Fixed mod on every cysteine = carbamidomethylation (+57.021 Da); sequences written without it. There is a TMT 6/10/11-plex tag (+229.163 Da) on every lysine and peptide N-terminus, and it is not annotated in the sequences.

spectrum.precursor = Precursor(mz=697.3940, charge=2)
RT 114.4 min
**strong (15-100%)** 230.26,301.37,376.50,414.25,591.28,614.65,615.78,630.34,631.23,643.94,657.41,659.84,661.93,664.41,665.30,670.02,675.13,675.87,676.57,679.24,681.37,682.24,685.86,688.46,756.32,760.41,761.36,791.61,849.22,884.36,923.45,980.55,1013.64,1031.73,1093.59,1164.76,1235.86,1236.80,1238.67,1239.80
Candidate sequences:
* ALGWVQFSTR	99%
Modifications: only the fixed ones
Molecular formula: C62[13C]4H101N16[15N]O16
Intensity explained: 28%
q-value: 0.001
Protein's organism: Paratrimastix pyriformis
Order not fixed by the main ion series: S8-R10
Identified fragments: 923.45 (y7) | 980.55 (y8) | 1093.59 (y9) | 301.37 (b1) | 414.25 (b2) | 657.41 (b4) | 756.32 (b5) | 884.36 (b6) | 1031.73 (b7) | 1013.64 (b7-H2O) | 688.46 (parent-H2O 2+)

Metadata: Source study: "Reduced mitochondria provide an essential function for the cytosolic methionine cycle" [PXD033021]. The biological source of the sample is Paratrimastix pyriformis. The sample: material: cells; tmt channels: differential centrifugation subcellular fractions (LOPIT). The enzyme used for digestion was trypsin. Run on Orbitrap Fusion, fragmented with CID. MS2 resolution: low (0.5 m/z tolerance).